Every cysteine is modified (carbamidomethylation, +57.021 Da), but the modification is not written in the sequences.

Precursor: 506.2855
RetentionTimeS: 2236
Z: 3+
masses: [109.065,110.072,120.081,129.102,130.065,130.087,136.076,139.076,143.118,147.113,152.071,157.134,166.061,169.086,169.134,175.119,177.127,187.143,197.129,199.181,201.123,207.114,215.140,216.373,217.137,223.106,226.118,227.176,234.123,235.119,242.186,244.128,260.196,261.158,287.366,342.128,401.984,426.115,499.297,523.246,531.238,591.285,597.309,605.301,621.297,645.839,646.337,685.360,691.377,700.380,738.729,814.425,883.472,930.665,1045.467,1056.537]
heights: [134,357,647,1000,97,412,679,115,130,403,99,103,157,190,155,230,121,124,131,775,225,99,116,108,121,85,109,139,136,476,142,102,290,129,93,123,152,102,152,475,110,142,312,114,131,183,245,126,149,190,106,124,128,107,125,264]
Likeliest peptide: LLPHLENPDEVLK - 99%
PTMs: none; Elemental formula: C69H113N17O21; Calculated mass: 1515.8297 Da; Share of listed intensity explained: 43%; Backbone bonds with an ion: 7 of 12; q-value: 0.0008; Taxon: Anaerostipes caccae; Observed mass: 1515.835 Da
Peak assignments:
ion	m/z
imm H	110.072
y_1-H2O	129.102
y_1-NH3	130.087
y_1	147.113
a_2	199.181
b_2	227.176
y_2-H2O	242.186
y_2	260.196
internal PDE	342.128
internal PHLEN	591.285
y_10^2	597.309
y_11^2	645.839
y_11^2+i	646.337
y_6	700.380
y_7	814.425
y_9	1056.537

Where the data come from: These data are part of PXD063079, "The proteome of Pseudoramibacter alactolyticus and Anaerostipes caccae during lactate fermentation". The study covers Anaerostipes caccae and Pseudoramibacter alactolyticus. Conditions of this sample: material: cells; time: mid-exponential phase. Digested with trypsin. The measurements used Q Exactive as the mass spectrometer and HCD for fragmentation.